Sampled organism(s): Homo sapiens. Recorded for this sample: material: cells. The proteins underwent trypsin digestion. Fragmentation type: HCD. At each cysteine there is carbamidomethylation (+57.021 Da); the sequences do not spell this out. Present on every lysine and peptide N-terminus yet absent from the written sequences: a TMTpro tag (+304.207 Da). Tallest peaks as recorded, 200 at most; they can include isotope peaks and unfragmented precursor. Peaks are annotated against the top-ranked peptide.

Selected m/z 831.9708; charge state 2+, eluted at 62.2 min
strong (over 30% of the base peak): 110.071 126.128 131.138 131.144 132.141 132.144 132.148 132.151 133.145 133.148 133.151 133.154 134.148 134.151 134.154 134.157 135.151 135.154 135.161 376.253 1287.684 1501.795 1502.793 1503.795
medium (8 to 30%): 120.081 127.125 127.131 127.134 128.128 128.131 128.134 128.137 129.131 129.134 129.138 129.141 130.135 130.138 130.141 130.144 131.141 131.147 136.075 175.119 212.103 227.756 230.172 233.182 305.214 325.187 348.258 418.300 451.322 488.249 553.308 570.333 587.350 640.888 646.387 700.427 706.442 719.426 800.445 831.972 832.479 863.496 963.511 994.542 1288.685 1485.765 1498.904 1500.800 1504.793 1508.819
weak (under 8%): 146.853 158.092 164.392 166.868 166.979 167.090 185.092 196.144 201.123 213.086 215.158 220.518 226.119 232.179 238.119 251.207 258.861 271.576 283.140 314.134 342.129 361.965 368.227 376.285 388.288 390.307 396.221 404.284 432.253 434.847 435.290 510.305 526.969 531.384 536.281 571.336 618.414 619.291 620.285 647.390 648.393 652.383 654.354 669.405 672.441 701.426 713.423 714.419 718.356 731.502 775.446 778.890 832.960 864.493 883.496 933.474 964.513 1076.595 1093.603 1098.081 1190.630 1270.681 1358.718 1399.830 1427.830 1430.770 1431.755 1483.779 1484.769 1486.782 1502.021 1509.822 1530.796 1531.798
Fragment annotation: 175.12 = y1 +R | 570.33 = y5 | 669.41 = y6 +V | 800.45 = y7 +M | 963.51 = y8 +Y | 1076.60 = y9 +L | 1190.63 = y10 +N | 1287.68 = y11 +P | 376.25 = b1 +A | 587.35 = b3 +PN | 700.43 = b4 +L | 863.50 = b5 +Y | 994.54 = b6 +M | 1093.60 = b7 +V | 158.09 = y1-NH3 | 553.31 = y5-NH3 | 652.38 = y6-NH3 | 1270.68 = y11-NH3 | 1358.72 = b10-NH3 | 348.26 = a1 | 672.44 = a4 | 831.97 = parent 2+ | 283.14 = internal PQG | 325.19 = internal PNL | 488.25 = internal PNLY | 619.29 = internal PNLYM | 718.36 = internal PNLYMV | 136.08 = immonium Y | 305.21 = whole tag | 126.13 = reporter | 127.13 = reporter | 127.13 = reporter | 127.13 = reporter | 128.13 = reporter | 128.13 = reporter | 128.13 = reporter | 128.14 = reporter | 129.13 = reporter | 129.13 = reporter | 129.14 = reporter | 129.14 = reporter | 130.14 = reporter | 130.14 = reporter | 130.14 = reporter | 130.14 = reporter | 131.14 = reporter | 131.14 = reporter | 131.14 = reporter | 131.15 = reporter | 132.14 = reporter | 132.14 = reporter | 132.15 = reporter | 132.15 = reporter | 133.15 = reporter | 133.15 = reporter | 133.15 = reporter | 133.15 = reporter | 134.15 = reporter | 134.15 = reporter | 134.15 = reporter | 134.16 = reporter | 135.15 = reporter | 135.15 = reporter | 135.16 = reporter | 571.34 = y5 isotope | 701.43 = b4 isotope | 832.48 = parent 2+ isotope | 864.49 = b5 isotope | 964.51 = y8 isotope | 1288.69 = y11 isotope
Best candidate: APNLYMVPQGIR (confident, 99%)
Theoretical neutral mass: 1661.9248 Da
Protein: Myoferlin (MYOF, Q9NZM1)
Protein positions: 1287-1298
Species: Homo sapiens